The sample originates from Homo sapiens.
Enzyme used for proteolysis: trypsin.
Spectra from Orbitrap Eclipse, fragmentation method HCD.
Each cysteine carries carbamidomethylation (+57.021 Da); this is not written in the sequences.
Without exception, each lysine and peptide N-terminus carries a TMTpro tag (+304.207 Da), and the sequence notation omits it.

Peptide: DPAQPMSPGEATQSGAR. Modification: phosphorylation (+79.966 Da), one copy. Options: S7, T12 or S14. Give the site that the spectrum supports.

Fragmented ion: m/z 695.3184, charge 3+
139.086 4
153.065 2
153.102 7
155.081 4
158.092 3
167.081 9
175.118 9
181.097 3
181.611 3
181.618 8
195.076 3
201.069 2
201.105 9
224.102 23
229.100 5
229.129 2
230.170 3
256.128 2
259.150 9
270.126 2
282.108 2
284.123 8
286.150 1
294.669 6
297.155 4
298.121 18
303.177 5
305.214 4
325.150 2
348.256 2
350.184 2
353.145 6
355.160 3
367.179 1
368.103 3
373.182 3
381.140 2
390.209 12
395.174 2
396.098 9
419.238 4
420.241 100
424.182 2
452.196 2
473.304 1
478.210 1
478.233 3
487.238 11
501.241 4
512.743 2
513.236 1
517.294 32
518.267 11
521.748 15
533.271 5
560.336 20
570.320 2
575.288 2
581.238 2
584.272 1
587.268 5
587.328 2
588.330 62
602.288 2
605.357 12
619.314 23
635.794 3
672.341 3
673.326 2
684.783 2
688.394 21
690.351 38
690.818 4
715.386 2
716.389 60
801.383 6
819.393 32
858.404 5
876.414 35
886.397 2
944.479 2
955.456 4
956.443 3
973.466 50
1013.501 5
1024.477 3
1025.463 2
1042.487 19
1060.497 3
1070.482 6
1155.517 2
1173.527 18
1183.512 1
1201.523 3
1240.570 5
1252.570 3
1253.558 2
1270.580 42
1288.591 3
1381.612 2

The site of modification is S7; the peptide is DPAQPMS[Phospho]PGEATQSGAR. Putting the modification on S7 matches y7 at 690.351, y9 at 876.414 and y10 at 973.466; putting it on T12 does not. A fit to y7 at 690.351, y9 at 876.414 and y10 at 973.466 is obtained with S7 and not with S14.

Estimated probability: 99%
Labelled peaks:
175.12,y1
303.18,y3
390.21,y4
518.27,y5
619.31,y6
690.35,y7
819.39,y8
876.41,y9
973.47,y10
487.24,y10++
684.78,y13++
420.24,b1
517.29,b2
588.33,b3
716.39,b4
944.48,b6
158.09,y1-NH3
229.13,y2-NH3
286.15,y3-NH3
373.18,y4-NH3
501.24,y5-NH3
602.29,y6-NH3
672.34,y7-H2O
673.33,y7-NH3
801.38,y8-H2O
858.40,y9-H2O
955.46,y10-H2O
956.44,y10-NH3
478.23,y10-H2O++
1042.49,y11-H3PO4
521.75,y11-H3PO4++
1173.53,y12-H3PO4
587.27,y12-H3PO4++
1270.58,y13-H3PO4
635.79,y13-H3PO4++
570.32,b3-H2O
1013.50,b7-H3PO4
560.34,a3
688.39,a4
155.08,PG internal
201.11,PM-CO internal
229.10,PM internal
284.12,PGE internal
297.16,PAQ internal
355.16,PGEA internal
396.10,PMS[Phospho] internal
305.21,intact tag